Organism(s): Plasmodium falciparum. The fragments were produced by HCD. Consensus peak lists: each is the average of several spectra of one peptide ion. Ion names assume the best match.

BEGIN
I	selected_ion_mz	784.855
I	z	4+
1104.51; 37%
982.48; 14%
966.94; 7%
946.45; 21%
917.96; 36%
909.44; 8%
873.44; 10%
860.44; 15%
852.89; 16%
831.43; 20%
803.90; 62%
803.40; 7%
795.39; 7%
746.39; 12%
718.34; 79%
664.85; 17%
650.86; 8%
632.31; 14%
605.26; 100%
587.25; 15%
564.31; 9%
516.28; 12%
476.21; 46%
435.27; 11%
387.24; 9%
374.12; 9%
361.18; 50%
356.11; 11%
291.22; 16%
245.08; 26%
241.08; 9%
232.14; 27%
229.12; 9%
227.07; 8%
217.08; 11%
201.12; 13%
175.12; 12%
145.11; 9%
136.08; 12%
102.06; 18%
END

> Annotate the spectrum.
102.06 = imm E; 136.08 = imm Y; 145.11 = cleaved tag; 175.12 = y1; 201.12 = int(DL-CO); 217.08 = int(ED-CO); 227.07 = int(ED-H2O); 229.12 = int(DL); 232.14 = y2; 245.08 = int(ED); 356.11 = int(EED-H2O); 361.18 = y3; 374.12 = int(EED); 387.24 = b2; 476.21 = y4; 516.28 = b3; 587.25 = y5-H2O; 605.26 = y5; 664.85 = b9-H3PO4++; 718.34 = y6; 746.39 = b10-H3PO4++; 803.90 = b11-H3PO4++; 831.43 = y7; 852.89 = b11++; 860.44 = b12-H3PO4++; 873.44 = b6; 917.96 = b13-H3PO4++; 946.45 = y8; 966.94 = b13++; 982.48 = b14-H3PO4++; 1104.51 = b16-H3PO4++

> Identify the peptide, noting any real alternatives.
(+144.10)-LEEDLES(+79.97)NK(+144.10)YDIDEEDLLEDEGR
Confidence in the match: 99%
Competing matches: none close